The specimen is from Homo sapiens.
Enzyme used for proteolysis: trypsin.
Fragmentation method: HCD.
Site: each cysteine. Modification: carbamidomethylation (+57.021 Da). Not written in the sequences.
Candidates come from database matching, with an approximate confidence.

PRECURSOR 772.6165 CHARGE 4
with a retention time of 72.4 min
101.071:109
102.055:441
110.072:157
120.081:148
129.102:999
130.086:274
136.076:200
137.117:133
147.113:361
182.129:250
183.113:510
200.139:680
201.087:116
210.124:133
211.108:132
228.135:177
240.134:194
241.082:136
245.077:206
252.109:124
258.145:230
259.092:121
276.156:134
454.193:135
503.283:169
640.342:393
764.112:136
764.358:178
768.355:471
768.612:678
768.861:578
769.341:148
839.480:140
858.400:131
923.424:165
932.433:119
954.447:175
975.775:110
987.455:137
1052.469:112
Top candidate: QVEDEKNSFREQLEEEEEAKHNLEK, very likely
Calculated monoisotopic mass: 3086.4429 Da
Error: -1.9 ppm
Bond coverage: 6 of 24
Residues the ladder does not order: Q1-V2, E3-E18, A19-K20, N22-L23
Annotation:
101.071,a1
102.055,Imm-E
110.072,Imm-H
120.081,Imm-F
129.102,y1-H2O
130.086,y1-NH3
147.113,y1
200.139,a2
201.087,internal EA
210.124,b2-H2O
211.108,b2-NH3
228.135,b2
241.082,internal EE-H2O
245.077,internal ED
252.109,internal HN
258.145,y2-H2O
259.092,internal EE
276.156,y2
454.193,b4-H2O
503.283,y4
640.342,y5
768.355,p-NH3^4+
768.612,p-NH3^4+ isotope
768.861,p-NH3^4+ 2nd isotope
839.480,y7
858.400,b14-NH3^2+